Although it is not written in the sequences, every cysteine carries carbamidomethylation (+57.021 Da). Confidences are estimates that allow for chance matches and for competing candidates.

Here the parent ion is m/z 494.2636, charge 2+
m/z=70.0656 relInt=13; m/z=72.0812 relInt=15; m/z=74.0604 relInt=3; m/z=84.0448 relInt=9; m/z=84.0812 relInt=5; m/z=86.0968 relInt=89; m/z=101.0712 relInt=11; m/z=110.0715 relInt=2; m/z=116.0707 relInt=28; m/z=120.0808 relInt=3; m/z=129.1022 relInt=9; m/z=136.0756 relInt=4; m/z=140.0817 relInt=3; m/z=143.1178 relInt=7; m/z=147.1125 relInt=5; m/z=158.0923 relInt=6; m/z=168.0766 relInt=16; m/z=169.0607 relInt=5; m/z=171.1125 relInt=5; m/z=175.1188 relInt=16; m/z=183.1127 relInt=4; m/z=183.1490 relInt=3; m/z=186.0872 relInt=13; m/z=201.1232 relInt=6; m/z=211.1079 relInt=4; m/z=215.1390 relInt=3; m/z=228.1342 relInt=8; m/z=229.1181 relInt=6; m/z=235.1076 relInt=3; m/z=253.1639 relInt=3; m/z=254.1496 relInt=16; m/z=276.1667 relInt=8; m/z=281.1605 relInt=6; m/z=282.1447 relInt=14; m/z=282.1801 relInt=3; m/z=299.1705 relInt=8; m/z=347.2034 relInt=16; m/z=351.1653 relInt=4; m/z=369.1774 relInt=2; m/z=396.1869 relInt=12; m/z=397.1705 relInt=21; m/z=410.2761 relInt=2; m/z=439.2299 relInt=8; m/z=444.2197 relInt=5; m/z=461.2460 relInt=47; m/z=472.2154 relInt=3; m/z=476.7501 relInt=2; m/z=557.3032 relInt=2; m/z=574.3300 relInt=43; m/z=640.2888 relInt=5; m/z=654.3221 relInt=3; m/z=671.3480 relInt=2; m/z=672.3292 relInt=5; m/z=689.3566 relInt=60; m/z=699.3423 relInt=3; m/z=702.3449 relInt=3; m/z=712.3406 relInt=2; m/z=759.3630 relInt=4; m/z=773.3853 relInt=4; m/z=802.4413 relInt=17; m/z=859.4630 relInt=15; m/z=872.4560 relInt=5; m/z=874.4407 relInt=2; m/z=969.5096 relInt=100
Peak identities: 175.1188: y1 +R; 276.1667: y2 +T; 347.2034: y3 +A; 461.2460: y4 +N; 574.3300: y5 +L; 689.3566: y6 +D; 802.4413: y7 +I; 859.4630: y8 +G; 186.0872: b2 +QG; 299.1705: b3 +I; 444.2197: y4-NH3; 557.3032: y5-NH3; 671.3480: y6-H2O; 672.3292: y6-NH3; 168.0766: b2-H2O; 169.0607: b2-NH3; 281.1605: b3-H2O; 282.1447: b3-NH3; 396.1869: b4-H2O; 397.1705: b4-NH3; 101.0712: a1; 158.0923: a2; 143.1178: GI-CO internal; 171.1125: GI internal; 201.1232: ID-CO internal; 228.1342: LN internal; 229.1181: ID internal; 74.0604: Imm-T; 84.0448: Imm-Q-NH3; 86.0968: Imm-L/I
Peptide: QGIDLNATR (99%)
Molecular formula: C40H70N14O15 | Calculated mass: 986.5145 Da | Precursor mass error: -1.9 ppm | Share of listed intensity explained: 63% | Bond coverage: 8 of 8 | Protein: Putative Cation:Proton Antiporter-2 (CPA2) Family protein (NCAV_0498, A0A2K5APW6) | Position in protein: 349-357 | Organism: Candidatus Nitrosocaldus | Measured neutral mass: 986.513 Da

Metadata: The analysed material came from Candidatus Nitrosocaldus cavascurensis. The study investigates the subunit composition of the archaeal ammonia monooxygenase (AMO) complex using blue-native PAGE complexome profiling of membrane protein complexes. This dataset covers the thermophilic ammonia-oxidizing archaeon Nitrosocaldus cavascurensis, grown as a bioreactor batch culture; selected gel bands from one membrane preparation were analysed by mass spectrometry. Proteins were digested with trypsin. Acquisition was done on Q Exactive HF. These are deconvoluted peaks, so an ion of higher charge, the precursor included, can appear at its 1+ m/z.